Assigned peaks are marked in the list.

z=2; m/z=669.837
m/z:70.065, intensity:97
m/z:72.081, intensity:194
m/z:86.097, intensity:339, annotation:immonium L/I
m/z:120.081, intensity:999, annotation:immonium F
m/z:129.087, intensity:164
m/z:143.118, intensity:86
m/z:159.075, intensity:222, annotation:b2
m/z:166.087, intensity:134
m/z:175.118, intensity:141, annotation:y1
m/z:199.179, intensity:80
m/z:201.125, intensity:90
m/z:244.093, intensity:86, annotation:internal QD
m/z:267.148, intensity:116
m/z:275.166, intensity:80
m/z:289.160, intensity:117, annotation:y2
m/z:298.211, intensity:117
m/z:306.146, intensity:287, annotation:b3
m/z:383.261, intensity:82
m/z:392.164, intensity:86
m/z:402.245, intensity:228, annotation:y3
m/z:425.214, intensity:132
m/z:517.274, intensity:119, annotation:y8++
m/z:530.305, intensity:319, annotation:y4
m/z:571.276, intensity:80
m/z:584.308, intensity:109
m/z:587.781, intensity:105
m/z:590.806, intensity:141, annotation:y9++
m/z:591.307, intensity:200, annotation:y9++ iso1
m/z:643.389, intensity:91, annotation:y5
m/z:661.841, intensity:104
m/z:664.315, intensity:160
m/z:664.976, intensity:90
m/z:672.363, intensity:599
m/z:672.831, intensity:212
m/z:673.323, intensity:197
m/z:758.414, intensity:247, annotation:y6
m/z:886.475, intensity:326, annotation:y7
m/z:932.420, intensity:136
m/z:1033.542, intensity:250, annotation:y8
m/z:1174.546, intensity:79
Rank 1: TGFFQDIQLNR
Probability correct: 99%
Not ruled out: none
Mods: none | Chemical formula: C60H91N17O18 | Intensity explained: 55% | Cleavages seen: 9 of 10 | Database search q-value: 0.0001 | Source protein: Outer membrane protein assembly factor BamA (bamA, A0ABR6VES0) | Order taken from the database: T1-G2

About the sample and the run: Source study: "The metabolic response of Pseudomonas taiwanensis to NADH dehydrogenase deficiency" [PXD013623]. The sample material stems from Pseudomonas taiwanensis. The study tests whether the three respiratory-chain NADH dehydrogenases of the obligate aerobe Pseudomonas taiwanensis are essential, and how knocking out their genes affects physiology and metabolism. Proteomes of wild type and knockout strains were sampled at early, mid and late exponential growth. Cells sampled at OD600 0.5, 2.5 and after glucose depletion; proteins extracted from biomass and prepared for shotgun proteomics by a published protocol; LC-MS on an Agilent 6550 iFunnel Q-TOF. Sample details: strain: VLB120; material: cells. The peptides come from proteins digested with trypsin. Run on 6550 iFunnel Q-TOF LC/MS.